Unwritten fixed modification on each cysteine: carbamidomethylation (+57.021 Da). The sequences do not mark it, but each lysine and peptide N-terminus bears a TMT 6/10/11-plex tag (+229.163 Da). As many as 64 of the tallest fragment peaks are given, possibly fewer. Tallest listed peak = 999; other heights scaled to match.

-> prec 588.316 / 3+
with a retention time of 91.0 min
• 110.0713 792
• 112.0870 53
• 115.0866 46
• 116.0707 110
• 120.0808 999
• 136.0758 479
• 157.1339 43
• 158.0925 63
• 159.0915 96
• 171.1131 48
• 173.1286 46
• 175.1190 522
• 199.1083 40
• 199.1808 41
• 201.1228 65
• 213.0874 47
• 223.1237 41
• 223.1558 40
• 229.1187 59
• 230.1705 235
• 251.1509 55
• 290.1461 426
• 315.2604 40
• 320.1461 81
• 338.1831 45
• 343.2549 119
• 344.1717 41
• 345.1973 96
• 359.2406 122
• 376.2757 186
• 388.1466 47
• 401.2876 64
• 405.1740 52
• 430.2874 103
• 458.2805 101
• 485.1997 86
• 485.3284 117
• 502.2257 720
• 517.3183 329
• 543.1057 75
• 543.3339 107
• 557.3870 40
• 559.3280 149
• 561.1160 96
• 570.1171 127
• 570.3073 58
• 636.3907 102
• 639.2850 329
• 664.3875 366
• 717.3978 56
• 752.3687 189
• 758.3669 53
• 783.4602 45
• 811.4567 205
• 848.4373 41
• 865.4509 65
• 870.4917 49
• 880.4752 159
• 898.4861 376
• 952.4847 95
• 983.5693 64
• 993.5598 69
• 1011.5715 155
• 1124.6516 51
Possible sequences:
  ISSFFSLLHPDDR (confidence 0.99)
Modified residues: only the fixed ones | Elemental formula: C78[13C]4H124N19[15N]O23 | Calculated mass: 1761.9253 Da | Share of listed intensity explained: 74% | Backbone bonds with an ion: 12 of 12 | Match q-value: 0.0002 | Neutral mass: 1761.926 Da
Marked peaks:
110.0713: imm(H)
112.0870: imm(R-17)
120.0808: imm(F)
158.0925: y(1)-17
173.1286: internal SL-28
175.1190: y(1)
201.1228: internal SL
213.0874: internal PD
223.1558: internal LH-28
230.1705: intact tag
251.1509: internal LH
290.1461: y(2)
315.2604: a(1)
320.1461: y(5)^2
343.2549: b(1)
388.1466: y(3)-17
405.1740: y(3)
430.2874: b(2)
485.1997: y(4)-17
502.2257: y(4)
517.3183: b(3)
636.3907: a(4)
639.2850: y(5)
664.3875: b(4)
752.3687: y(6)
783.4602: a(5)
811.4567: b(5)
865.4509: y(7)
870.4917: a(6)
880.4752: b(6)-18
898.4861: b(6)
952.4847: y(8)
983.5693: a(7)
993.5598: b(7)-18
1011.5715: b(7)
1124.6516: b(8)

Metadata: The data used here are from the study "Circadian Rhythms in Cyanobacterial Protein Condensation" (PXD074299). The sample comes from Synechococcus elongatus PCC 7942 = FACHB-805. Recorded for this sample: strain: PCC 7942; time: dawn; extract: soluble supernatant fraction. Protease: trypsin. Spectra were recorded on Orbitrap Fusion Lumos using HCD fragmentation.